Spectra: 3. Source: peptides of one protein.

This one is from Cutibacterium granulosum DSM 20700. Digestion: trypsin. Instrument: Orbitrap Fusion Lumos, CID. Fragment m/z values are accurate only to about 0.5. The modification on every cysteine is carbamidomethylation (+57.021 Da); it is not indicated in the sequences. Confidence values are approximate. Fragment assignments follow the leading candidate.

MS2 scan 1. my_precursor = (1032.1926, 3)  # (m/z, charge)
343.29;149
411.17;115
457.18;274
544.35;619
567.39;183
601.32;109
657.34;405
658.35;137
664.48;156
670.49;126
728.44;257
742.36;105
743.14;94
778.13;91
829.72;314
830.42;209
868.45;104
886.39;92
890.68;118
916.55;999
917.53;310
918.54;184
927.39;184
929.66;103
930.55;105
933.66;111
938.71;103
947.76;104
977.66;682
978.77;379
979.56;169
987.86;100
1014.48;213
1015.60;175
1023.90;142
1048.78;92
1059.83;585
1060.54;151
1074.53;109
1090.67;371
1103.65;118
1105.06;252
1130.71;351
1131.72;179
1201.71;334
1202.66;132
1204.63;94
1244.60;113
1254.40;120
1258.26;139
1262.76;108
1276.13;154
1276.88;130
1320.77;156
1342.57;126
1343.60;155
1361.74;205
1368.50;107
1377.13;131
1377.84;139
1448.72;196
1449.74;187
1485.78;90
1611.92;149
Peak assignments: y3 343.29, y4 457.18, y5 544.35, y6 657.34, y6 isotope 658.35, b6 664.48, y7 728.44, b14 2+ 742.36, y9 916.55, y9 isotope 917.53, b17-H2O 2+ 938.71, b17 2+ 947.76, b9 977.66, b9 isotope 978.77, y10 1015.60, y20 2+ 1059.83, b10 1074.53, y11 1130.71, y11 isotope 1131.72, y12 1201.71, y12 isotope 1202.66, b24 2+ 1276.13, y13 1361.74, y14 1448.72, y14 isotope 1449.74, y15 1611.92
Ranking:
#1 SPLLPRPTDPPAQIYSCADVSTALSNPAR (99%)

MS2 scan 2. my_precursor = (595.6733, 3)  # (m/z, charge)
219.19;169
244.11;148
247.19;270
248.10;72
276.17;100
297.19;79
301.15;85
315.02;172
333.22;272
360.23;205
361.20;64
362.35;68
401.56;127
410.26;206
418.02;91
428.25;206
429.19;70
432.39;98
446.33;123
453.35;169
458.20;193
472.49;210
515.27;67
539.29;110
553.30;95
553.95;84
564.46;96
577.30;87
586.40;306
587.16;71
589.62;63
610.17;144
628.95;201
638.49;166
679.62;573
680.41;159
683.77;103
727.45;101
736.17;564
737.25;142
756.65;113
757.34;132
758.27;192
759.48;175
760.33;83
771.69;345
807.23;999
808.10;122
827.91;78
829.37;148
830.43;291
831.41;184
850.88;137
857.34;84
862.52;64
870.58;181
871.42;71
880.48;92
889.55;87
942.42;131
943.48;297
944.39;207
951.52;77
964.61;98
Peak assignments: b3 244.11, b4-H2O 297.19, b4 315.02, b5-H2O 410.26, b5 428.25, b5 isotope 429.19, y9 2+ 564.46, precursor-H2O 3+ 589.62, y10 2+ 628.95, y11 2+ 679.62, y12 2+ 736.17, b8 757.34, y13 2+ 771.69, y14 2+ 807.23, b9 870.58, b9 isotope 871.42
Ranking:
#1 TAAALTEVILPYRPNR (99%)

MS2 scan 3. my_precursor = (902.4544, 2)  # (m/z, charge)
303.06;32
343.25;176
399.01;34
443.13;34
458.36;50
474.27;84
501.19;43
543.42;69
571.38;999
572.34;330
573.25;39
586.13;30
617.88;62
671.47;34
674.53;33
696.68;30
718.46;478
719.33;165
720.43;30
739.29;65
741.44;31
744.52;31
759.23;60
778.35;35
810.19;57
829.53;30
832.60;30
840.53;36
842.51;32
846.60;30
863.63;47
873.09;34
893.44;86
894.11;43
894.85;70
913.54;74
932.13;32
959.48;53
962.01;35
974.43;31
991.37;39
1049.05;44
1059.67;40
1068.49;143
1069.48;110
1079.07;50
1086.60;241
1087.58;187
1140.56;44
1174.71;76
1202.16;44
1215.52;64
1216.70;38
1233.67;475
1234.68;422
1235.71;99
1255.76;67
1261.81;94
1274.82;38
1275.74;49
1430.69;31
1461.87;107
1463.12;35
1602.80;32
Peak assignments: y3 343.25, y4 474.27, b4 543.42, y5 571.38, y5 isotope 572.34, y6 718.46, y6 isotope 719.33, precursor-H2O 2+ 893.44, b9-H2O 1068.49, b9-H2O isotope 1069.48, b9 1086.60, y10 1174.71, b10 1233.67, b10 isotope 1234.68, y11 1261.81, y12-NH3 1430.69, b12 1461.87
Ranking:
#1 VAWWSSQQLFPMPAR (99%)

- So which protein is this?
  Putative exodeoxyribonuclease V, gamma subunit (H641_02202, U1GMA3).

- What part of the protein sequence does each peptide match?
  SPLLPRPTDPPAQIYSCADVSTALSNPAR (732-760), VAWWSSQQLFPMPAR (963-977), TAAALTEVILPYRPNR (978-993).

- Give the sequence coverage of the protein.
  6% (60 of 1055 residues).